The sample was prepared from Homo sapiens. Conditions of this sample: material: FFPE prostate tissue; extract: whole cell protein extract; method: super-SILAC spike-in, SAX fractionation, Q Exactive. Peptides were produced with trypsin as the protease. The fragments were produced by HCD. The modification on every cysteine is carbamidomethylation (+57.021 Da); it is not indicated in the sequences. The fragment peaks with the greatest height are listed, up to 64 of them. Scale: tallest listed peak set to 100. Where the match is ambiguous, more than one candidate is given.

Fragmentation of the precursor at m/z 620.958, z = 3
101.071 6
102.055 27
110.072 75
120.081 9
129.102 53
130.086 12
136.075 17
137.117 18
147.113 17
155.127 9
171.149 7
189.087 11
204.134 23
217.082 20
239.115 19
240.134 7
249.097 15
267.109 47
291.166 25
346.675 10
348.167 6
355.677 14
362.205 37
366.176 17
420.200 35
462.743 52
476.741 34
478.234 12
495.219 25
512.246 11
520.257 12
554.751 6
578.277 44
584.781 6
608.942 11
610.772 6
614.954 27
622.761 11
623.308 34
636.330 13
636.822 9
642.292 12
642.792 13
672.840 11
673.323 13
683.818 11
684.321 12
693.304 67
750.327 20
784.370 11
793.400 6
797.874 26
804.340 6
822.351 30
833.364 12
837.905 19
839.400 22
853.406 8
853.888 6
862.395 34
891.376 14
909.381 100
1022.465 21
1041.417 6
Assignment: HEVEKSEISEN[Deamidated]TDASGK
Certainty: 99%
PTMs: deamidation on N11
Elemental formula: C75H121N21O34
Share of listed intensity explained: 79%
Organism: Homo sapiens
Neutral mass: 1859.852 Da
Annotation: 102.055 imm(E), 110.072 imm(H), 129.102 y1-H2O, 130.086 y1-NH3, 147.113 y1, 189.087 internal SE-CO, 204.134 y2, 217.082 internal SE, 239.115 y5²⁺, 249.097 b2-H2O, 267.109 b2, 291.166 y3, 346.675 b6-H2O²⁺, 348.167 b3-H2O, 355.677 b6²⁺, 362.205 y4, 366.176 b3, 420.200 b7²⁺, 476.741 b8²⁺, 495.219 b4, 520.257 b9²⁺, 578.277 y6, 584.781 b10²⁺, 610.772 y12-H2O²⁺, 614.954 prec-H2O³⁺, 623.308 b5, 642.292 b11²⁺, 642.792 b11²⁺ M+1, 683.818 y13²⁺, 684.321 y13²⁺ M+1, 693.304 y7, 750.327 b13²⁺, 797.874 y15²⁺, 804.340 y8-H2O, 822.351 y8, 839.400 b7, 853.888 y16-NH3²⁺, 862.395 y16²⁺, 891.376 y9-H2O, 909.381 y9, 1022.465 y10